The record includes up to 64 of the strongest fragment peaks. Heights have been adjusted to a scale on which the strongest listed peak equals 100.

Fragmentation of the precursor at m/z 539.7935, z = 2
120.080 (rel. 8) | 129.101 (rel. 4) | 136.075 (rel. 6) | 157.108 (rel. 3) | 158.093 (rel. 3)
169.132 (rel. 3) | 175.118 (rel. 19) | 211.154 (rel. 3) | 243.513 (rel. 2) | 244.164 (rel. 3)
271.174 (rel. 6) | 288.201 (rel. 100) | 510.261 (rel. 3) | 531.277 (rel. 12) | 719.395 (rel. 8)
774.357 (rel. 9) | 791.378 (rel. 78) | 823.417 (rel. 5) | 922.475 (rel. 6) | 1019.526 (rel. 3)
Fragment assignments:
175.12 y_1
288.20 y_2
823.42 y_6
922.48 y_7
791.38 b_6
157.11 y_1-H2O
158.09 y_1-NH3
271.17 y_2-NH3
774.36 b_6-NH3
531.28 parent-NH3²⁺
120.08 F immonium
Proposed sequence: RVSFWDLR
Confidence: 0.98
Molecular formula: C50H75N15O12
Explained intensity: 88%
Bond coverage: 4 of 7
From protein: WD_REPEATS_REGION domain-containing protein (sec-31, G5EFY6)
Species: Caenorhabditis elegans
Neutral mass: 1077.572 Da
Order taken from the database: S3-D6

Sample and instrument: The sample comes from Caenorhabditis elegans. Recorded for this sample: material: embryos; treatment: heat stress (26 °C); extract: GFP-Trap immunoprecipitation. Enzyme: trypsin. How were the spectra acquired? On Orbitrap Exploris 480, using HCD.